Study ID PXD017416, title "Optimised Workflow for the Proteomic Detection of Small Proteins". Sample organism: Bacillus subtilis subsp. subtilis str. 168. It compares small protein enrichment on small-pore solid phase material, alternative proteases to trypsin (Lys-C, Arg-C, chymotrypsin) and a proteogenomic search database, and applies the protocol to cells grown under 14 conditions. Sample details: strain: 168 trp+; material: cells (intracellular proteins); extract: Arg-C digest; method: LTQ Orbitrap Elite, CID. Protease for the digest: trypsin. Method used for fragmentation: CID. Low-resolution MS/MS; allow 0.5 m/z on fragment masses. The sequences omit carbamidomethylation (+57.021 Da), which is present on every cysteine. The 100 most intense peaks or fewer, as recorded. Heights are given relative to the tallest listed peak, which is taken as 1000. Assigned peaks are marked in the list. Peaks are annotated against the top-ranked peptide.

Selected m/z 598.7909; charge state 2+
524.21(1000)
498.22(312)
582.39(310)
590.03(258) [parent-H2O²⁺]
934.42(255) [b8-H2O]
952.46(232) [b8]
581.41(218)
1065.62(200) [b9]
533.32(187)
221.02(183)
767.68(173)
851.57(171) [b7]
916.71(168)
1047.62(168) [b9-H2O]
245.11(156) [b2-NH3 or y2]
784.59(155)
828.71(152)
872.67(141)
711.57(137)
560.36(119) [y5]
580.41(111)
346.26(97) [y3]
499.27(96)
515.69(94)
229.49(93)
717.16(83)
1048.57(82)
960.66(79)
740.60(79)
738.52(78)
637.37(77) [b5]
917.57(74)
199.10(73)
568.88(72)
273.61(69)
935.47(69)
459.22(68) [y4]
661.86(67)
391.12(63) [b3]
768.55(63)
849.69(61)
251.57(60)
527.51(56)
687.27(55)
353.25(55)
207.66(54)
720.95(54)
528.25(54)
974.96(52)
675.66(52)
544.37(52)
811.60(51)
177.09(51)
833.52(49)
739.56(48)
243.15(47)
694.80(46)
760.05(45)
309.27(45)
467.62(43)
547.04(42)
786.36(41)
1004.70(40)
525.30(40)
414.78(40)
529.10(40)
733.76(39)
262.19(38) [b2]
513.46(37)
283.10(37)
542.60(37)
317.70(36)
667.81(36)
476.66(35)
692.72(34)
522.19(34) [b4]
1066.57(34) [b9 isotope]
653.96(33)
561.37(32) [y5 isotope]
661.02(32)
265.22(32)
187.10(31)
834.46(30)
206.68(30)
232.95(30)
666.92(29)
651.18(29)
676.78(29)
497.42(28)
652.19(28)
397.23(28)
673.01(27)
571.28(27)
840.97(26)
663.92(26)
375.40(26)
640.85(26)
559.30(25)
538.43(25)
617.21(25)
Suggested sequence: NFEMDTLTLL (0.99)
Modifications: none; Calculated monoisotopic mass: 1195.5795 Da; Protein match: Aspartate-semialdehyde dehydrogenase (asd, Q04797); Position in protein: 28-37; Measured neutral mass: 1195.567 Da; Residues the ladder does not order: N1-F2